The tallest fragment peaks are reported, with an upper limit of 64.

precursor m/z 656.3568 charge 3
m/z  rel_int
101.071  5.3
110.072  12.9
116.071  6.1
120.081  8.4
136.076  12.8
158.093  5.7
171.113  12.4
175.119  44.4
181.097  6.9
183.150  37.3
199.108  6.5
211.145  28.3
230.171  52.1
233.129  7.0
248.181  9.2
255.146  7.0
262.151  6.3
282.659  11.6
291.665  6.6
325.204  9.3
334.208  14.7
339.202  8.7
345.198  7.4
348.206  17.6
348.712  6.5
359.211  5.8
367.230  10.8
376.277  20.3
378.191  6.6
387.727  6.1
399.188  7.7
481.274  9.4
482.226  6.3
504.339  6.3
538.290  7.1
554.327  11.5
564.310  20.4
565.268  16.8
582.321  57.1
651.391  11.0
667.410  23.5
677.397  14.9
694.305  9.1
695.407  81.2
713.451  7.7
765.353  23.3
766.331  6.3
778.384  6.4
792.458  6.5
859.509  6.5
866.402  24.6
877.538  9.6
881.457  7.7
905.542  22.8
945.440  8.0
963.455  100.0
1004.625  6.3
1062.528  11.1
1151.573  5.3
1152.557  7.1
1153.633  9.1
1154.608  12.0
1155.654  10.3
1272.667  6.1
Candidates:
1) [TMT6plex]-HGGTIPIVPTAEFQDR (99%)
Modifications: a TMT 6/10/11-plex tag on the N-terminus
Precursor mass error: +0.5 ppm
Explained intensity: 75%
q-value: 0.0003
Protein match: Glutamate dehydrogenase 1, mitochondrial (GLUD1, P00367)
Protein positions: 481-496
Taxon: Homo sapiens
Measured neutral mass: 1966.049 Da
Residues the ladder does not order: A11-E12, F13-D15
What each peak is: {"175.119": "y1+", "565.268": "y4+", "765.353": "y6+", "866.402": "y7+", "963.455": "y8+", "482.226": "y8++", "1062.528": "y9+", "1272.667": "y11+", "367.230": "b1+", "481.274": "b3+", "582.321": "b4+", "291.665": "b4++", "695.407": "b5+", "348.206": "b5++", "792.458": "b6+", "905.542": "b7+", "158.093": "y1-NH3+", "945.440": "y8-H2O+", "564.310": "b4-H2O+", "282.659": "b4-H2O++", "677.397": "b5-H2O+", "339.202": "b5-H2O++", "387.727": "b6-H2O++", "554.327": "a4+", "667.410": "a5+", "171.113": "int. PT-CO", "181.097": "int. PT-H2O", "183.150": "int. IP-CO", "199.108": "int. PT", "211.145": "int. IP", "399.188": "int. PTAE", "101.071": "imm. Q", "110.072": "imm. H", "120.081": "imm. F", "230.171": "tag ion"}

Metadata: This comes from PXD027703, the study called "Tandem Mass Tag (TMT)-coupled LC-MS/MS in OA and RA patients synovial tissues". The sample originates from Homo sapiens. The sample: run type: fraction series; material: synovial tissue; mixed groups: rheumatoid arthritis pools and osteoarthritis pools; extract: high pH reversed-phase peptide fraction. enzyme=trypsin. Acquisition: HCD on Q Exactive.